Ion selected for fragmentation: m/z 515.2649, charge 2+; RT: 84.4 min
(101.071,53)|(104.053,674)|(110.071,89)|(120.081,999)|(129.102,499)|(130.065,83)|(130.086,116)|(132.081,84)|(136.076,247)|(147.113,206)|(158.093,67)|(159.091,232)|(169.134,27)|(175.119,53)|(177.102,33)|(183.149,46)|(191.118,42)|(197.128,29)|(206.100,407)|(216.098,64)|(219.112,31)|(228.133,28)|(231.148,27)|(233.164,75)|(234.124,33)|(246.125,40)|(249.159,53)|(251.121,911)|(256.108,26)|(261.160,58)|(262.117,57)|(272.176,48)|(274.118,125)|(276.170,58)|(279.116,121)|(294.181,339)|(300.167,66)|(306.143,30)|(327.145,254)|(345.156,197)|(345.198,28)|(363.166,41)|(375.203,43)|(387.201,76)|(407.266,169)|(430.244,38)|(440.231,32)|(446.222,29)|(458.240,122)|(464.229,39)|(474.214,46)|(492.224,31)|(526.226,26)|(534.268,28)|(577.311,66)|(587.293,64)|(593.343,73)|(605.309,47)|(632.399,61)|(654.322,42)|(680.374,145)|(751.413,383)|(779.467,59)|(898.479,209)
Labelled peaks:
- 120.081: F immonium
- 251.121: a2
- 104.053: M immonium
- 129.102: y1-H2O
- 751.413: y6
- 294.181: y2
- 327.145: int(ASW-H2O)
- 159.091: W immonium
- 898.479: y7
- 147.113: y1
- 345.156: int(ASW)
- 407.266: y3
- 680.374: y5
- 274.118: int(SW)
- 458.240: int(ASWL)
- 279.116: b2
- 130.086: y1-NH3
- 387.201: int(SWL)
- 233.164: int(LF-CO)
- 593.343: y4
- 300.167: int(WL)
- 276.170: y2-H2O
- 261.160: int(LF)
- 272.176: int(WL-CO)
- 191.118: int(FA-CO)
- 246.125: int(SW-CO)
- 492.224: int(FASW)
- 219.112: int(FA)
- 306.143: int(FAS)
- 534.268: int(SWLF)
- 256.108: int(SW-H2O)
Interpretation: MFASWLFK (confident)
Share of listed intensity explained: 75%
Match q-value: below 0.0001
Protein match: Ral GTPase-activating protein subunit alpha-2 (RALGAPA2, Q2PPJ7)
Taxon: Homo sapiens
Observed mass: 1028.515 Da
Order not fixed by the main ion series: none

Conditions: The sample was obtained from Homo sapiens. Sample details: strain: VCaP; material: prostate cancer cell line. The proteins were cleaved with trypsin. The instrument was Q Exactive Plus, and the fragmentation method was HCD.